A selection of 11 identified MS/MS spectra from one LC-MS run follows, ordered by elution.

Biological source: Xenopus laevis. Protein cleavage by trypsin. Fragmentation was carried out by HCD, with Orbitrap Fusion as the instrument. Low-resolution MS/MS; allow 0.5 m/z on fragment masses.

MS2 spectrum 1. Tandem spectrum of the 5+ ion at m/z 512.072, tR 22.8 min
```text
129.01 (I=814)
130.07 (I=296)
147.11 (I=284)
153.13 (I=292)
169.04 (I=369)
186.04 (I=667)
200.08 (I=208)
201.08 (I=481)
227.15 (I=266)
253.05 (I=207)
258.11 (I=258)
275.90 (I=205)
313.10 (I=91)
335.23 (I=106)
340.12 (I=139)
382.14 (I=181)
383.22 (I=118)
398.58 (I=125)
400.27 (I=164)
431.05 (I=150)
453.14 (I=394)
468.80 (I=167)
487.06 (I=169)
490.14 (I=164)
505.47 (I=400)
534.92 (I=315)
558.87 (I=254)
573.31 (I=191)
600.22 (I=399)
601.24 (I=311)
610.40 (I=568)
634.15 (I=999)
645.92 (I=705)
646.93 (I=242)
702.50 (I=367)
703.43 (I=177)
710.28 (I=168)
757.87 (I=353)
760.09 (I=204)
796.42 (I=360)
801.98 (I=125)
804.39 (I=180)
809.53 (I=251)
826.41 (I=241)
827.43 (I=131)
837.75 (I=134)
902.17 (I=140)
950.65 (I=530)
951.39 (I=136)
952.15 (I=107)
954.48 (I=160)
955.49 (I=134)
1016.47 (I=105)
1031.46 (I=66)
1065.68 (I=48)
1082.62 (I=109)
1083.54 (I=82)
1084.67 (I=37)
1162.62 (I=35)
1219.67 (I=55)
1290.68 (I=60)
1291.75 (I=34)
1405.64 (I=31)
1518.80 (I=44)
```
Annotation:
- 147.11: y1 +K
- 573.31: y5
- 826.41: y7 +PR
- 954.48: y8 +K
- 1082.62: y9 +Q
- 1219.67: y10 +H
- 1290.68: y11 +A
- 645.92: y11(2+)
- 431.05: y11(3+)
- 702.50: y12(2+) +I
- 837.75: y15(2+) +AAQ
- 558.87: y15(3+)
- 902.17: y16(2+) +E
- 201.08: b2 +LS
- 453.14: b4 +HD
- 227.15: b4(2+)
- 600.22: b5 +F
- 634.15: b12(2+)
- 804.39: b22(3+)
- 129.01: y1-H2O
- 258.11: y2-H2O
- 1065.68: y9-NH3
- 534.92: b15(3+) or y14(3+)
- 610.40: y10(2+) or b17(3+)
- 801.98: b15(2+) or y14(2+)
- 827.43: y7 M+1
- 1083.54: y9 M+1
- 1291.75: y11 M+1
Candidate: LSHDFPGEAAQIAHQKPRPTVEK 0.99
Share of listed intensity explained: 52%
Cleavages seen: 13 of 22
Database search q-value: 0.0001
Observed mass: 2555.324 Da

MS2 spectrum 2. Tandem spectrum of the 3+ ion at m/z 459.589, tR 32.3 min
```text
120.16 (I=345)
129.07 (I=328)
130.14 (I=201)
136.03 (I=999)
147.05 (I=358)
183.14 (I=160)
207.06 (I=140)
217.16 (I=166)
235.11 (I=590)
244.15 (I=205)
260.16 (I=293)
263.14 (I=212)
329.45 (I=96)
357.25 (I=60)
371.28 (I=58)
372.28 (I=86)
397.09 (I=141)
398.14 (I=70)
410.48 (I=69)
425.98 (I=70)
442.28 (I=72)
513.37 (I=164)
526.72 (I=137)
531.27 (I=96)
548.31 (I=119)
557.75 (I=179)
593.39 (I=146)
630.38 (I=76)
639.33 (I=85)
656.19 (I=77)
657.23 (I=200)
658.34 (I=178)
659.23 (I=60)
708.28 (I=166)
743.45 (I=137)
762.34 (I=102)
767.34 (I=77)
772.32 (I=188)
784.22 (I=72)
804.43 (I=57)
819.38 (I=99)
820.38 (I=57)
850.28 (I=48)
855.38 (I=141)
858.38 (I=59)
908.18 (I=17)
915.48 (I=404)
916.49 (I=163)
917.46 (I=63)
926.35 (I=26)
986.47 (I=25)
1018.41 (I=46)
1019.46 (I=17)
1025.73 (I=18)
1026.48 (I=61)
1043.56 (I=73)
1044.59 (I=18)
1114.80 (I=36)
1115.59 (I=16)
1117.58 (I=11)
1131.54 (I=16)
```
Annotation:
- 147.05: y1 +K
- 260.16: y2 +L
- 531.27: y4 +RD
- 630.38: y5 +V
- 743.45: y6 +L
- 858.38: y7 +D
- 915.48: y8 +G
- 1043.56: y9 +Q
- 557.75: y10(2+) +A
- 639.33: y11(2+) +Y
- 263.14: b2 +VY
- 1117.58: b10
- 129.07: y1-H2O
- 357.25: y3-H2O
- 1026.48: y9-NH3
- 235.11: a2
- 372.28: y6(2+) or y10(3+)
- 513.37: y9-H2O(2+) or y4-H2O
- 136.03: imm Y
- 916.49: y8 M+1
- 1044.59: y9 M+1
Candidate: VYAQGDLVRDLK 0.99
Share of listed intensity explained: 53%
Cleavages seen: 10 of 11
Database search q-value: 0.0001
Observed mass: 1375.745 Da

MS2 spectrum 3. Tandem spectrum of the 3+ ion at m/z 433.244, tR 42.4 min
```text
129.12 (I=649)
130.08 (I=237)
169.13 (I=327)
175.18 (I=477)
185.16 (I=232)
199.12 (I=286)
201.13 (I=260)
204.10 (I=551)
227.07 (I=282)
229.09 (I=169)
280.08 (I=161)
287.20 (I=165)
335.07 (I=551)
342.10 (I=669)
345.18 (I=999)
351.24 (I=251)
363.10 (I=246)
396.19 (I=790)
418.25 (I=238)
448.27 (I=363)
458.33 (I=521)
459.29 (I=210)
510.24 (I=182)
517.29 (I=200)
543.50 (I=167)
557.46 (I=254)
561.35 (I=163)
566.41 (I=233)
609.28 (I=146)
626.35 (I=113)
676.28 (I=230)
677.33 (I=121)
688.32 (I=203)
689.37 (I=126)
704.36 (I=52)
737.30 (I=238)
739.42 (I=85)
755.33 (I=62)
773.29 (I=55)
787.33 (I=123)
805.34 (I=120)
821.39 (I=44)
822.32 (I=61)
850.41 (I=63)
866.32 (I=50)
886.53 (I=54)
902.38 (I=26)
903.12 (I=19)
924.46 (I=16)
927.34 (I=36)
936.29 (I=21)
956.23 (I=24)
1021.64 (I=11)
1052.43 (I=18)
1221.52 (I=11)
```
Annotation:
- 204.10: y2 +GK
- 335.07: y3 +M
- 448.27: y4 +L
- 561.35: y5 +L
- 676.28: y6 +D
- 805.34: y7 +E
- 902.38: y8 +P
- 396.19: b4
- 199.12: b4(2+)
- 737.30: b7 +PED
- 850.41: b8 +L
- 129.12: y1-H2O
- 787.33: y7-H2O
- 280.08: b3-NH3
- 677.33: y6 M+1
Candidate: KAPVPEDLLMGK 0.99
Share of listed intensity explained: 37%
Cleavages seen: 7 of 11
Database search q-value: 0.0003
Observed mass: 1296.710 Da

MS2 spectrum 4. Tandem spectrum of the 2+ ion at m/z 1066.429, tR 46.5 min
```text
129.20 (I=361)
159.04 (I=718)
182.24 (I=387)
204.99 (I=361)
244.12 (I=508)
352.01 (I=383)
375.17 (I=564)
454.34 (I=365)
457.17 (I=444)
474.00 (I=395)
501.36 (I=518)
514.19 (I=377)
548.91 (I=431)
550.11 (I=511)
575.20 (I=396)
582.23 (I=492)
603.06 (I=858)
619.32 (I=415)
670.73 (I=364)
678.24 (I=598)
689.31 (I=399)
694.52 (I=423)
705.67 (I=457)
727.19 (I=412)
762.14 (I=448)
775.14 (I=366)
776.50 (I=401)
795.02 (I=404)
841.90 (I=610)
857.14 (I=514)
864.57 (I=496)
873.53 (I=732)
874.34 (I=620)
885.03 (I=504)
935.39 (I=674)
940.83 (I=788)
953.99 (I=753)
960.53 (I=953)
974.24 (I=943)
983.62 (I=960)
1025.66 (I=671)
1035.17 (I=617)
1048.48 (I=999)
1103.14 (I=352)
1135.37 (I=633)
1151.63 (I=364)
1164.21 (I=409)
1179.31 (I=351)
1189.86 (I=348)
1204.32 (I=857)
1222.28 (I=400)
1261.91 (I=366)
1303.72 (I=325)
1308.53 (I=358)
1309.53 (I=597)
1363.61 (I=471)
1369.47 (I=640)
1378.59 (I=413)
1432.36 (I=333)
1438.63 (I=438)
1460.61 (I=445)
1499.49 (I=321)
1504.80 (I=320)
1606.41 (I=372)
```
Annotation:
- 204.99: y1 +W
- 352.01: y2 +M[+15.9949]
- 582.23: y4 +DD
- 873.53: b7
- 159.04: imm W
Candidate: LNPYRNDDTDSASTDDM[+15.9949]W 0.90
Share of listed intensity explained: 8%
Cleavages seen: 4 of 17
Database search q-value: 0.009
Observed mass: 2130.843 Da

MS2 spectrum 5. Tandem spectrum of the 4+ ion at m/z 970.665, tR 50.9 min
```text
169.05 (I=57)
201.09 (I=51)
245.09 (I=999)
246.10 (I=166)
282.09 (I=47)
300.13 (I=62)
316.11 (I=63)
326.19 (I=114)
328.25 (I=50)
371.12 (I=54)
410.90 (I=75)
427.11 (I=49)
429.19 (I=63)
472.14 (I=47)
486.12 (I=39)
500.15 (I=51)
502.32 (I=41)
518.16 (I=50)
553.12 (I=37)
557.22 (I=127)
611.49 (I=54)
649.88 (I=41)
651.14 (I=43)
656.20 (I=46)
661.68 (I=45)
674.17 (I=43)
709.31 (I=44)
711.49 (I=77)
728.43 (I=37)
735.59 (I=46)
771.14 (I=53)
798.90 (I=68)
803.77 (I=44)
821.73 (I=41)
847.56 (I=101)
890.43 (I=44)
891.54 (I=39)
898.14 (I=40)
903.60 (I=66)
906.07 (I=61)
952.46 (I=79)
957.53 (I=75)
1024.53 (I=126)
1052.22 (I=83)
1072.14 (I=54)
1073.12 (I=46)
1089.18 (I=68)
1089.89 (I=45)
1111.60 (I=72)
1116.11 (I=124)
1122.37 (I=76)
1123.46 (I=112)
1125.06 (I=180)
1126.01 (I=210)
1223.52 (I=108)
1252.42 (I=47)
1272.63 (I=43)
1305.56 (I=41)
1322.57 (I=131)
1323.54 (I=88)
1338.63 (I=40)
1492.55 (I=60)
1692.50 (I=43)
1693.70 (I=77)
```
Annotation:
- 245.09: y2 +PE
- 316.11: y3 +A
- 201.09: b2 +AE
- 651.14: b6
- 326.19: b6(2+)
- 1322.57: b13
- 1692.50: b17
- 1125.06: b23(2+)
- 1223.52: b25(2+) +PV
- 500.15: y5-H2O
- 1052.22: b21-H2O(2+)
- 1116.11: b23-H2O(2+)
- 1323.54: b13 M+1
Candidate: AEPSEHPASEEGTPSDAPTDDGAPVETSEAGVEDTTAPE 0.90
Share of listed intensity explained: 39%
Cleavages seen: 8 of 38
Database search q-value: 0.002
Observed mass: 3878.631 Da

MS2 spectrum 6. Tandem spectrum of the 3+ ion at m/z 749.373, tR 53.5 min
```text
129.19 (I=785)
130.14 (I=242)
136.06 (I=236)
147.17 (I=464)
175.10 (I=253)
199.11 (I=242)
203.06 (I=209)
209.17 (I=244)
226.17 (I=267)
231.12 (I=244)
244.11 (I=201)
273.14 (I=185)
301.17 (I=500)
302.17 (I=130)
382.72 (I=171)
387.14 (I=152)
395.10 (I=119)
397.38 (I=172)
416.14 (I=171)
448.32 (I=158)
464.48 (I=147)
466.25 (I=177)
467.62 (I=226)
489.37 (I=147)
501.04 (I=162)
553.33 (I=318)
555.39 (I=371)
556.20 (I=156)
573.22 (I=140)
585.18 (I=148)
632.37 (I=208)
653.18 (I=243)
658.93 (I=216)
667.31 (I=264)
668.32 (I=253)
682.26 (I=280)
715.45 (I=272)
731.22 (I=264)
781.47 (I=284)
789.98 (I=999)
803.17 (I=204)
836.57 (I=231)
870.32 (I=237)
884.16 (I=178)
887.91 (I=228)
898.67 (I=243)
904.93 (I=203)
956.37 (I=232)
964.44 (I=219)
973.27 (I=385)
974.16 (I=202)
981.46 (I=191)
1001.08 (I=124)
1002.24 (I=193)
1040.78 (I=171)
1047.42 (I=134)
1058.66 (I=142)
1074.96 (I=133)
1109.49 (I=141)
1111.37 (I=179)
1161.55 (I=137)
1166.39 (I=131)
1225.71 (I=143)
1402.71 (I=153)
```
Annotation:
- 175.10: y1 +R
- 416.14: y3 +LQ
- 553.33: y4 +H
- 1109.49: y9
- 789.98: y13(2+)
- 682.26: y18(3+)
- 203.06: b2 +SD
- 555.39: b6 or y9(2+)
Candidate: SDPGPTLPQEDDTVQLHLQR 0.90
Share of listed intensity explained: 18%
Cleavages seen: 6 of 19
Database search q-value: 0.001
From protein: TNFAIP3 interacting protein 1 S homeolog isoform X1 (tnip1.S, A0A8J1MPG4)
Protein's organism: Xenopus laevis
Observed mass: 2245.097 Da

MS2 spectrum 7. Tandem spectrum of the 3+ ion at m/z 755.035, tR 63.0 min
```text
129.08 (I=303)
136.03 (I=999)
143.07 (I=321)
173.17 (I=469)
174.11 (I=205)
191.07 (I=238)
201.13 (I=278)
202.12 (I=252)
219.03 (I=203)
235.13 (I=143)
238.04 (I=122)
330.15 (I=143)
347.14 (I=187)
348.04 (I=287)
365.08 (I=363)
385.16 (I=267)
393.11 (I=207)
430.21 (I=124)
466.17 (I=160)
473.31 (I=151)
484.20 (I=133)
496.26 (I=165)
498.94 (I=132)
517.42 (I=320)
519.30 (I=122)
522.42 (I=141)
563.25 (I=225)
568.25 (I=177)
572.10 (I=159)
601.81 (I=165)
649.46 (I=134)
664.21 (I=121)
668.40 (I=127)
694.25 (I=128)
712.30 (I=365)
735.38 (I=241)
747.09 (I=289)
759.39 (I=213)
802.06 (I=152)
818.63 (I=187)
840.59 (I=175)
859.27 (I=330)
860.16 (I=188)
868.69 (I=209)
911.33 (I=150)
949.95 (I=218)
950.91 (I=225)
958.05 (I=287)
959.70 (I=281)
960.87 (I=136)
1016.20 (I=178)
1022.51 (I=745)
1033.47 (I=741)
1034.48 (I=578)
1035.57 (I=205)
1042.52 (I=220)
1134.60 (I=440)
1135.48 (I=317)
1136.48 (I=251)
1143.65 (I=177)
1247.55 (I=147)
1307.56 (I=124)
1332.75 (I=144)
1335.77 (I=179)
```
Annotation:
- 466.17: y3 +YKR
- 694.25: y5 +DL
- 1033.47: y8 +PLE
- 517.42: y8(2+)
- 1134.60: y9 +T
- 1247.55: y10 +I
- 747.09: y13(2+) +SAS
- 868.69: y16(2+) +GGE
- 949.95: y17(2+) +Y
- 365.08: b3 +NSY
- 1016.20: b10
- 664.21: b13(2+) +ITP
- 1022.51: y18-H2O(2+)
- 347.14: b3-H2O
- 911.33: b9-H2O
- 348.04: b3-NH3 or y5(2+)
- 568.25: b5-NH3 or y9(2+)
- 136.03: imm Y
- 1034.48: y8 M+1
- 1135.48: y9 M+1
Candidate: NSYYGGESASITPLEDLYKR 0.90
Share of listed intensity explained: 43%
Cleavages seen: 9 of 19
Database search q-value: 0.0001
Observed mass: 2262.083 Da

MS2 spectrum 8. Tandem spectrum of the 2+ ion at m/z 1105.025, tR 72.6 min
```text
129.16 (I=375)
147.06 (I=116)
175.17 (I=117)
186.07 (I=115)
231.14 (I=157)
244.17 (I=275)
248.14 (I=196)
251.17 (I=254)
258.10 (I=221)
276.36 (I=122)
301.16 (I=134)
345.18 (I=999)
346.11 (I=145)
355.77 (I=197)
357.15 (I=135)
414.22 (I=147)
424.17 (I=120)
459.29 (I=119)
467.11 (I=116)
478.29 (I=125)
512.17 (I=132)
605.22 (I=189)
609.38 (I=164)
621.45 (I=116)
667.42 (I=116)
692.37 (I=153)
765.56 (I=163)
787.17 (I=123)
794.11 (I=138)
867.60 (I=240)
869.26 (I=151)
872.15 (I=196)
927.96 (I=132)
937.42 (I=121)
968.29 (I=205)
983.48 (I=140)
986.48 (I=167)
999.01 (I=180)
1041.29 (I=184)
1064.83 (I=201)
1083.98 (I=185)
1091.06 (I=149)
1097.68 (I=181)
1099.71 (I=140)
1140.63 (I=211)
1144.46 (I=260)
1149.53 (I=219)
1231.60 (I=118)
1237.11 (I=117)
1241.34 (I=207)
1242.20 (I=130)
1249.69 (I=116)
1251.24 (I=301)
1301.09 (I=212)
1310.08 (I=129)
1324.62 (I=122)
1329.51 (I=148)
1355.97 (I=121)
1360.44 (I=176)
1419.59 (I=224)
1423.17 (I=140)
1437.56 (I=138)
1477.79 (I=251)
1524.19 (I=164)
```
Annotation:
- 147.06: y1 +K
- 345.18: y3 +PT
- 692.37: y6 +SPY
- 986.48: y8 +FF
- 1149.53: y9 +Y
- 867.60: y14(2+)
- 1041.29: y17(2+) +FVT
- 276.36: b2 +QF
- 129.16: y1-H2O
- 231.14: y2-NH3
- 258.10: b2-H2O
- 357.15: b3-H2O
- 459.29: b4-NH3
- 248.14: y2 or a2
- 605.22: y5 or b5-H2O
Candidate: QFVTFEGNHYFFSPYPTK 0.99
Share of listed intensity explained: 31%
Cleavages seen: 8 of 17
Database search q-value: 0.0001
From protein: Dolichyl-diphosphooligosaccharide--protein glycosyltransferase subunit 1 (rpn1.S, Q7ZX69)
Protein's organism: Xenopus laevis
Observed mass: 2208.035 Da

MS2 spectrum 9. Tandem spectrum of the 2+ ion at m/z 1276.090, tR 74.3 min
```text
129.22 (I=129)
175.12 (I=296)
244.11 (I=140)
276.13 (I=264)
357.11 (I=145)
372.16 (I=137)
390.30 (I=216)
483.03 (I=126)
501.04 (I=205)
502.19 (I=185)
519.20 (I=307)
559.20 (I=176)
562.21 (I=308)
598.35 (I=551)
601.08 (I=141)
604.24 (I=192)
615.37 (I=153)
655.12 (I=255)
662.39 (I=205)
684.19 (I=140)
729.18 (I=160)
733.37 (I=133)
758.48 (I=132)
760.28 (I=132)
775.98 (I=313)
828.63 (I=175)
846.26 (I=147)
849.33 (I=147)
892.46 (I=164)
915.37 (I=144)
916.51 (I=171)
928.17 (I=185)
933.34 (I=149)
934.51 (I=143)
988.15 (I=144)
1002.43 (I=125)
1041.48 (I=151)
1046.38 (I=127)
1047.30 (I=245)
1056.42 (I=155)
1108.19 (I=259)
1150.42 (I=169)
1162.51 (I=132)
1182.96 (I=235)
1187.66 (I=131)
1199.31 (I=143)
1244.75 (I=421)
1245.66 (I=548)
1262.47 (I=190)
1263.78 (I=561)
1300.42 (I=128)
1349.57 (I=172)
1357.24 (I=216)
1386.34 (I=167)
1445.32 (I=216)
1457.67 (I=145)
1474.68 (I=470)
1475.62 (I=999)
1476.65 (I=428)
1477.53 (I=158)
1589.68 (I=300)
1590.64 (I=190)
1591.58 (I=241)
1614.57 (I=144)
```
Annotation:
- 175.12: y1 +R
- 562.21: y4 +NSW
- 933.34: y8
- 1046.38: y9 +L
- 1262.47: y11 +TD
- 1474.68: y13 +PD
- 1589.68: y14 +D
- 276.13: b2 +FQ
- 390.30: b3 +N
- 519.20: b4 +E
- 915.37: y8-H2O
- 916.51: y8-NH3
- 1457.67: y13-NH3
- 372.16: b3-H2O
- 615.37: b5-NH3
- 604.24: a5
- 758.48: b7-H2O or y6-NH3
- 846.26: b8-NH3 or y7
- 1590.64: y14 M+1
Candidate: FQNEIGSSVDPDTDLSANVNSWR 0.99
Share of listed intensity explained: 28%
Cleavages seen: 10 of 22
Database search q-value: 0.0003
From protein: TRAF-type zinc finger domain-containing protein 1 (trafd1.L, A0A1L8I1A6)
Protein's organism: Xenopus laevis
Observed mass: 2550.165 Da

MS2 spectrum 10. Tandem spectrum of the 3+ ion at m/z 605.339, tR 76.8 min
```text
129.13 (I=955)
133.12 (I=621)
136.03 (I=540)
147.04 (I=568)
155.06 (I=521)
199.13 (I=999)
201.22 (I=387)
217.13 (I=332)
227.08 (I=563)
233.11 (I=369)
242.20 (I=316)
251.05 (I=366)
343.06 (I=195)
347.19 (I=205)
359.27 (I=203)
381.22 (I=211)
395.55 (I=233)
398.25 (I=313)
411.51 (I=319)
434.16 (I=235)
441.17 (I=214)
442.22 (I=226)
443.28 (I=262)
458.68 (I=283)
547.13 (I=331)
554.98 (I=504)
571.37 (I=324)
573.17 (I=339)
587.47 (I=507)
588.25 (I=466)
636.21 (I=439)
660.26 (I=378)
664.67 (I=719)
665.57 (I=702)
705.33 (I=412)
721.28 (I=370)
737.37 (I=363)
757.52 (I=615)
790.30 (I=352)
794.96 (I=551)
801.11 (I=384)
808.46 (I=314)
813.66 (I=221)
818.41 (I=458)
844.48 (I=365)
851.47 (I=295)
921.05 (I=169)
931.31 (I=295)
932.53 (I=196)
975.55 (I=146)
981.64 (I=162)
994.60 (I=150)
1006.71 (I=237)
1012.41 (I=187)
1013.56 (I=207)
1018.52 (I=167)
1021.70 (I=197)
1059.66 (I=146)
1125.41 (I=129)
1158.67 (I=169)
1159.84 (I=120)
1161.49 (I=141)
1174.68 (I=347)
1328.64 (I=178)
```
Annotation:
- 147.04: y1 +K
- 705.33: y7
- 818.41: y8 +I
- 931.31: y9 +L
- 1018.52: y10 +S
- 442.22: b9(2+)
- 129.13: y1-H2O
- 359.27: y4-NH3
- 201.22: a2
- 343.06: a4
Candidate: VEAAIALQSLISNQSAAK 0.90
Share of listed intensity explained: 17%
Cleavages seen: 5 of 17
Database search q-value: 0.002
From protein: Importin-8-like (ipo8.L, A0A8J0UPV6)
Protein's organism: Xenopus laevis
Observed mass: 1812.995 Da

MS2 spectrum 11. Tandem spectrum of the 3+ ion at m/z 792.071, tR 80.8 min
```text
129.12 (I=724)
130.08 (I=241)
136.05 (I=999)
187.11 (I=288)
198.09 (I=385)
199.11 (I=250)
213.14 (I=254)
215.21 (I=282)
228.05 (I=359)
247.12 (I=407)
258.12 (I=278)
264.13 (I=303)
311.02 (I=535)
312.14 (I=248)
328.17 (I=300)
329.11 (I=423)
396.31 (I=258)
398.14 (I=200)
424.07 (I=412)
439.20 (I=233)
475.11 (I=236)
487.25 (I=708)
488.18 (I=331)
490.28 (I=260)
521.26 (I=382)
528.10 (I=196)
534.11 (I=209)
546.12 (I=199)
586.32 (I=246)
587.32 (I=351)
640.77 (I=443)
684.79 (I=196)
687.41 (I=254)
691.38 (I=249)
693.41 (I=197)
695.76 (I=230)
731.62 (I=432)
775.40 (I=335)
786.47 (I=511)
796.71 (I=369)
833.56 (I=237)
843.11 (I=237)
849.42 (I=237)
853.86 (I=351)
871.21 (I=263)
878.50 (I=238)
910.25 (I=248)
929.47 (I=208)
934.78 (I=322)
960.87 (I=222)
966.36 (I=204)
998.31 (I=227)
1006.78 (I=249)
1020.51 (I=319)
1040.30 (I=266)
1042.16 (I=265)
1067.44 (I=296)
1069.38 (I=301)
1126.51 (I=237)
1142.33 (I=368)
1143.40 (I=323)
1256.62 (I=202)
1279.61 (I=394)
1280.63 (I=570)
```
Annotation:
- 1067.44: y8
- 1279.61: y10 +PD
- 796.71: y13(2+) +NQA
- 853.86: y14(2+) +L
- 910.25: y15(2+) +L
- 960.87: y16(2+) +T
- 1042.16: y17(2+) +Y
- 129.12: y1-H2O
- 187.11: y2-NH3
- 878.50: b7-H2O
- 775.40: b13-H2O(2+)
- 264.13: a2
- 640.77: y10(2+) or y16(3+)
- 786.47: prec-H2O(3+)
- 136.05: imm Y
Candidate: QYYTLLNQAPDFLHRFYGK 0.90
Share of listed intensity explained: 29%
Cleavages seen: 7 of 18
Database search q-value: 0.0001
Observed mass: 2373.191 Da